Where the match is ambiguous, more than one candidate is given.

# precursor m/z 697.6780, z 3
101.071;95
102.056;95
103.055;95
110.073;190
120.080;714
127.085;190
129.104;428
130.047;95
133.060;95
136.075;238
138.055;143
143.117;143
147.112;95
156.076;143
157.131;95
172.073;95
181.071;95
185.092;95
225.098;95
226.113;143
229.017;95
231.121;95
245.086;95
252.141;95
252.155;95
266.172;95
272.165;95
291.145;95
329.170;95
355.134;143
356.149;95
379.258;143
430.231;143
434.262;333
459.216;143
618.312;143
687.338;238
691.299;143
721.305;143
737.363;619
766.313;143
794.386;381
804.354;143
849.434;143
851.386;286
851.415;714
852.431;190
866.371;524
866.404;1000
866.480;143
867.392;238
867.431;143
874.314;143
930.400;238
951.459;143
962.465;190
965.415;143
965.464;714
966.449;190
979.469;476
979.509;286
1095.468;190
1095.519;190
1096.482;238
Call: GVLHSDQELFNGGSTDSTVK 0.90
Error: +9.8 ppm | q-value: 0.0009 | Source protein: Peroxidase (LOC115702218, A0A803QSK5)
Fragment ions: Q immonium at 101.071, E immonium at 102.056, H immonium at 110.073, F immonium at 120.080, a2 at 129.104, y1 at 147.112, internal NG at 172.073, internal HS at 225.098, y4 at 434.262, b7 at 737.363, y8 at 794.386, y9 at 851.415, b8 at 866.404, b9-NH3 at 962.465, y10 at 965.464, b9 at 979.469

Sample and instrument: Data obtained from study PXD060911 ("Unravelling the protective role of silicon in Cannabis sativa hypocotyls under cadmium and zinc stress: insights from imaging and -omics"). Source organism: Cannabis sativa. Experimental condition: material: hypocotyl; treatment: cadmium + silicon. Digestion enzyme: trypsin. Acquisition: CID on TripleTOF 6600.